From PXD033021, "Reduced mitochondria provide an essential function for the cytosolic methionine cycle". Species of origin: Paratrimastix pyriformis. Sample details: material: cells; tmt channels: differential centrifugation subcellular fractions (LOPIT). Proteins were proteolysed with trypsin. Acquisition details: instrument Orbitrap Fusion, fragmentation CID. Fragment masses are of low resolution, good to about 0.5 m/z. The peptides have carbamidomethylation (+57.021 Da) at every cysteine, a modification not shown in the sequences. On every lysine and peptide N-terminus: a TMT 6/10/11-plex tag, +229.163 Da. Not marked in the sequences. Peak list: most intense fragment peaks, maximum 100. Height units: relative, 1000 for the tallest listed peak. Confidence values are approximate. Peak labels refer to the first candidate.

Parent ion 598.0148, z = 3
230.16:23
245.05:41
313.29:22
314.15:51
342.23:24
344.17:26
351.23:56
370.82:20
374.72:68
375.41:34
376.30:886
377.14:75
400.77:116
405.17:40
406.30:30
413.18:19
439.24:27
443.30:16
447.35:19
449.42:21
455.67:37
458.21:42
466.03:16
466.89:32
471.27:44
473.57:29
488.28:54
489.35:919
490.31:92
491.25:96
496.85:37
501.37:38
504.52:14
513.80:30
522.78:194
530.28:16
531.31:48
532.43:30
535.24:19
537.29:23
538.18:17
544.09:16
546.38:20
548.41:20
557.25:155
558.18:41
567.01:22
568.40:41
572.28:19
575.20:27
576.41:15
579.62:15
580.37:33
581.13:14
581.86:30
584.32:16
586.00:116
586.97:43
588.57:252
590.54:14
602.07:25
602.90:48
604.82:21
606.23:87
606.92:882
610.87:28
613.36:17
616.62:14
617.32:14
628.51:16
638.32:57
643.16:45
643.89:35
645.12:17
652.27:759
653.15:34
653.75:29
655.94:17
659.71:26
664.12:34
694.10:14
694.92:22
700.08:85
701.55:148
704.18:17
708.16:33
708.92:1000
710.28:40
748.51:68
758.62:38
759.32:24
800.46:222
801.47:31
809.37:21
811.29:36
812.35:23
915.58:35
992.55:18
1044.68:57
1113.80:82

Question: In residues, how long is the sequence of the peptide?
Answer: It contains 12 residues.

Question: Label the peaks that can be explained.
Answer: 376.30 -> y1 | 489.35 -> y2 | 588.57 -> y3 | 748.51 -> y4 | 496.85 -> y6++ | 501.37 -> b3 | 701.55 -> b5 | 800.46 -> b6 | 400.77 -> b6++ | 915.58 -> b7 | 1044.68 -> b8 | 522.78 -> b8++ | 652.27 -> b10++ | 708.92 -> b11++ | 700.08 -> b11-H2O++ | 377.14 -> y1 13C | 490.31 -> y2 13C | 801.47 -> b6 13C

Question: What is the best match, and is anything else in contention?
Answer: SLATVVDECVLK [0.99]

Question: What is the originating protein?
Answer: HECT E3 ubiquitin ligase (PAPYR_11101, A0ABQ8U8Q8), residues 439 to 450; the same sequence is also encoded elsewhere (other genes: 1).

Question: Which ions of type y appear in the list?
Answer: y1, y2, y3, y4 and y6.